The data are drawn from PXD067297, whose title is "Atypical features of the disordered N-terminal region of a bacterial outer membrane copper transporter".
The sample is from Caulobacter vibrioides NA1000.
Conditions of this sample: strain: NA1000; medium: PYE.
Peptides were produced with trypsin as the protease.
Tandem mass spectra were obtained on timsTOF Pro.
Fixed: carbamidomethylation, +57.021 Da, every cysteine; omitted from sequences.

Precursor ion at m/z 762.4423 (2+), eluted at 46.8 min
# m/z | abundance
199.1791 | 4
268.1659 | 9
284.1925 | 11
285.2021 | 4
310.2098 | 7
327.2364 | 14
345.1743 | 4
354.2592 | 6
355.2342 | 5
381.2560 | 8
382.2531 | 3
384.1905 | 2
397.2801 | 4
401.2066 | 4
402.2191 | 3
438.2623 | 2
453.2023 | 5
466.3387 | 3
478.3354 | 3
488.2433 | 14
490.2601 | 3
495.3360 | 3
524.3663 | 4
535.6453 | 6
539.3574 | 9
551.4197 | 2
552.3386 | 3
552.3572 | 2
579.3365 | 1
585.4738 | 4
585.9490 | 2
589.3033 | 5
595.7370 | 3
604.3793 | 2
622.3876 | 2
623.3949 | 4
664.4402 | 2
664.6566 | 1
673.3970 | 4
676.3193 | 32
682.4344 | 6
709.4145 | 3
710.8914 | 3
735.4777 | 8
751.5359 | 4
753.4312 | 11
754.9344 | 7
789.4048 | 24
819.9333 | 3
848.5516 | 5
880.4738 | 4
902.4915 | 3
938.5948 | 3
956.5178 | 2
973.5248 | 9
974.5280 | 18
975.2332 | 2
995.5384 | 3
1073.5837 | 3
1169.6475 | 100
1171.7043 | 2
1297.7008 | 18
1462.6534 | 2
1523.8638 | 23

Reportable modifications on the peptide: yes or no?
None.

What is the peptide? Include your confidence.
LIGAPVALLSTSPER
Match confidence: 0.99
Other contenders: none

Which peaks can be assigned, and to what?
y3 401.2066, y4 488.2433, y5 589.3033, y6 676.3193, y7 789.4048, y8 902.4915, y9 973.5248, y11 1169.6475, y13 1297.7008, b3 284.1925, b4 355.2342, b7 622.3876, b8 735.4777, b9 848.5516, y3-NH3 384.1905, y9-NH3 956.5178, b7-H2O 604.3793, a2 199.1791, a4 327.2364, precursor-H2O(2+) 753.4312, precursor 1523.8638, APV internal 268.1659, VALL internal 397.2801

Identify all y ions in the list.
y3, y4, y5, y6, y7, y8, y9, y11 and y13.

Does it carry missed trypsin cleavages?
None present.

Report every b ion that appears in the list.
b3, b4, b7, b8 and b9.